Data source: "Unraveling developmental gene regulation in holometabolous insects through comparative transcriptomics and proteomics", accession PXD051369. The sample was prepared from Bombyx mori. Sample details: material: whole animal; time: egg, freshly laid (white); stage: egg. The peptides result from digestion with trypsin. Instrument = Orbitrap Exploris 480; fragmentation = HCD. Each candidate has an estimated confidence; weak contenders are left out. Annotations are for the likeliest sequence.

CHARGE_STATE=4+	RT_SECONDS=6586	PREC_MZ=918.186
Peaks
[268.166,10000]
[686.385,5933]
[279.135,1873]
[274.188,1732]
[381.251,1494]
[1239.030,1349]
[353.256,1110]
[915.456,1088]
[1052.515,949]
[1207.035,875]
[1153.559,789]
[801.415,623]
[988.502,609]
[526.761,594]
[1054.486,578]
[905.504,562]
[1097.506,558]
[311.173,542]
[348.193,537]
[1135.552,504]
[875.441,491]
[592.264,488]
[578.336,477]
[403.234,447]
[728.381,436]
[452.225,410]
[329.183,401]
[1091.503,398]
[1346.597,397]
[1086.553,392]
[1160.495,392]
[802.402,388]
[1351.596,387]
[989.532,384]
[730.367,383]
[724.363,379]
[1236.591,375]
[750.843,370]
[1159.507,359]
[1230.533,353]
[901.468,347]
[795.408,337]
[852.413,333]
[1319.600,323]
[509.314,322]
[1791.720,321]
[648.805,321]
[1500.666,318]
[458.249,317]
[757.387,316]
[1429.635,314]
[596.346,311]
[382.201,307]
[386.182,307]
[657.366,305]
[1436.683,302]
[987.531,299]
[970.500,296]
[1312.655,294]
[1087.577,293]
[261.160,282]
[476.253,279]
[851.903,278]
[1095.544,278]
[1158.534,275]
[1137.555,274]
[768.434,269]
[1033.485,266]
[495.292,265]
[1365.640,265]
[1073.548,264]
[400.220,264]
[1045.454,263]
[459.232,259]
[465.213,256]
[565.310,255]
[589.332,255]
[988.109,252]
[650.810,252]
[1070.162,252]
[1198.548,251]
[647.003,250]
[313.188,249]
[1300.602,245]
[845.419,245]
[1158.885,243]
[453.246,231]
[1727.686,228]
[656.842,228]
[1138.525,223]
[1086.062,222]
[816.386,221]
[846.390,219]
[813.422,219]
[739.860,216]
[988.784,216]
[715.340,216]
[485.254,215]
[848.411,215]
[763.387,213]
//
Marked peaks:
* 274.188 = y2 +VR
* 403.234 = y3 +E
* 589.332 = y5 +SV
* 686.385 = y6 +P
* 801.415 = y7 +D
* 915.456 = y8 +N
* 1052.515 = y9 +H
* 526.761 = y9 2+
* 1153.559 = y10 +T
* 1300.602 = y11 +M[+15.9949]
* 650.810 = y11 2+
* 1429.635 = y12 +E
* 1500.666 = y13 +A
* 750.843 = y13 2+
* 1239.030 = y22 2+
* 1054.486 = y28 3+
* 1158.534 = y31 3+ +AIQ
* 268.166 = b3 +[+26.0157]-VAA
* 381.251 = b4 +I
* 509.314 = b5 +Q
* 596.346 = b6 +S
* 1135.552 = y10-H2O
* 1365.640 = y12-CH4SO
* 1436.683 = y13-CH4SO
* 1207.035 = y22-CH4SO 2+
* 1230.533 = y22-NH3 2+
* 578.336 = b6-H2O
* 353.256 = a4
* 261.160 = internal IF
* 311.173 = internal IQS-H2O
* 313.188 = internal AIQ
* 329.183 = internal IQS
* 348.193 = internal SIF
* 400.220 = internal AIQS
* 476.253 = internal QSIF
* 485.254 = internal FISH
Likeliest peptide: [+26.0157]-VAAIQSIFISHPTGEMMQAMAEM[+15.9949]THNDPSVEVR
Probability: 90%
Lower-ranked matches: -
Modified residues: an acetaldehyde adduct on the N-terminus and oxidation on M23
Monoisotopic mass: 3668.7095 Da
Share of listed intensity explained: 62%
Bonds covered: 17 of 32
Stretches of unproven order: V1-A2, I7-H11, P12-M20, S29-V30, V32-R33